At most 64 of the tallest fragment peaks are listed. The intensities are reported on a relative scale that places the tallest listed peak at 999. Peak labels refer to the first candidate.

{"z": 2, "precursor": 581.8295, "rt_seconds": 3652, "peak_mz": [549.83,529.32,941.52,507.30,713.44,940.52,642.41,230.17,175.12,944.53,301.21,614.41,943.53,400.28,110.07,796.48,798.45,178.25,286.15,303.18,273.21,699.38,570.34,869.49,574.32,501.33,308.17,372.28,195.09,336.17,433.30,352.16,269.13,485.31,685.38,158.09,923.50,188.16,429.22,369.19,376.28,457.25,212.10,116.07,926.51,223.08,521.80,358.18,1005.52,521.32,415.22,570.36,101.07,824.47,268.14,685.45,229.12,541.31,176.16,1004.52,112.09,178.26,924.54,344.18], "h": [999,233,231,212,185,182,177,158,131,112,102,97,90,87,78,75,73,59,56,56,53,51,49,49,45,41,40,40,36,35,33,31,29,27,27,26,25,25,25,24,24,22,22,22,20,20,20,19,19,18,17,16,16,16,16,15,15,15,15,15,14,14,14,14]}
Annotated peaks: y1 at 175.12 | y2 at 303.18 | b1 at 301.21 | b2 at 400.28 | b3 at 529.32 | b4 at 642.41 | b5 at 713.44 | y1-NH3 at 158.09 | y2-NH3 at 286.15 | y4-CH4SO at 457.25 | y5-CH4SO at 570.34 | y6-CH4SO at 699.38 | y7-CH4SO at 798.45 | b6-CH4SO at 796.48 | b7-CH4SO at 924.54 | a1 at 273.21 | a2 at 372.28 | a3 at 501.33 | a4 at 614.41 | a5 at 685.45 | p-CH4SO 2+ at 549.83 | immonium Q at 101.07 | immonium R-NH3 at 112.09 | cleaved tag at 230.17
Best hit: (tmt)-AVEIAM(ox)QR
Match probability: 99%
Mass error: +5.6 ppm
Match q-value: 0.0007
Protein's organism: Desulfitobacterium hafniense
Measured neutral mass: 1161.644 Da

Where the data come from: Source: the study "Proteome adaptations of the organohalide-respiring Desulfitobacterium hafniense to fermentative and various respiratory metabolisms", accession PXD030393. Source organism: Desulfitobacterium hafniense DCB-2. Conditions of this sample: strain: DCB-2; material: cells; extract: OFF-Gel peptide fraction; fraction: 04. enzyme=trypsin. MS/MS on Orbitrap Fusion Lumos, fragmentation by HCD.